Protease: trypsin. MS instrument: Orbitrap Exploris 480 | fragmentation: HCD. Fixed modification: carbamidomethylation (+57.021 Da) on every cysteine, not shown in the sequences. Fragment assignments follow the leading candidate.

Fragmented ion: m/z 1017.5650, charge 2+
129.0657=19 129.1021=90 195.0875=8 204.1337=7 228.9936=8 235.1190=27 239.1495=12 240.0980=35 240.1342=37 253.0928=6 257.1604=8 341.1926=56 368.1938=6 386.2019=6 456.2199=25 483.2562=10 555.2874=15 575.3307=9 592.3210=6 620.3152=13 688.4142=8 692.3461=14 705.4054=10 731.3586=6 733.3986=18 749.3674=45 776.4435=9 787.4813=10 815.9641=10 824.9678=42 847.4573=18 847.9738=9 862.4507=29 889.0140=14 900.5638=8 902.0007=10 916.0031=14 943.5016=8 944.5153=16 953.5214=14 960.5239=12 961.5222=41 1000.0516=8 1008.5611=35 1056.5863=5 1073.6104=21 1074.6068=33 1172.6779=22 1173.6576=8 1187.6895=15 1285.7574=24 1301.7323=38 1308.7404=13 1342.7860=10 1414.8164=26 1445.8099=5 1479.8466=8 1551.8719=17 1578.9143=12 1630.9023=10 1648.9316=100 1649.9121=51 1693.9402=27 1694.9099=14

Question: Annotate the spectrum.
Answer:
204.1337: y(2)
341.1926: y(3)
456.2199: y(4)
555.2874: y(5)
692.3461: y(6)
749.3674: y(7)
862.4507: y(8)
961.5222: y(9)
1074.6068: y(10)
1187.6895: y(11)
1301.7323: y(12)
1414.8164: y(13)
1551.8719: y(14)
776.4435: y(14)^2
1648.9316: y(15)
824.9678: y(15)^2
889.0140: y(16)^2
386.2019: b(3)
483.2562: b(4)
620.3152: b(5)
733.3986: b(6)
960.5239: b(8)
1073.6104: b(9)
1172.6779: b(10)
1285.7574: b(11)
1342.7860: b(12)
1479.8466: b(13)
1578.9143: b(14)
1693.9402: b(15)
916.0031: b(16)^2
944.5153: b(17)^2
129.1021: y(1)-H2O
731.3586: y(7)-H2O
1630.9023: y(15)-H2O
815.9641: y(15)-H2O^2
240.0980: b(2)-H2O
368.1938: b(3)-H2O
943.5016: b(8)-NH3
1056.5863: b(9)-NH3
592.3210: a(5)
705.4054: a(6)
1008.5611: precursor-H2O^2
195.0875: GH internal
235.1190: PH internal
253.0928: DH internal
257.1604: QK internal
575.3307: PHLNL internal
688.4142: PHLNLI internal

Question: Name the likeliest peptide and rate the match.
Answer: [Acetyl]-SQKPHLNLIVIGHVDHGK
Chance of being right: 0.99

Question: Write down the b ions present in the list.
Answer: b3, b4, b5, b6, b8, b9, b10, b11, b12, b13, b14, b15, b16 and b17.

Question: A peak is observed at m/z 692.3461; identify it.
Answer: m/z 692.3461 is y(6): the last 6 residues (HVDHGK), charge 1+.

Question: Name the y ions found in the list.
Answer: y2, y3, y4, y5, y6, y7, y8, y9, y10, y11, y12, y13, y14, y15 and y16.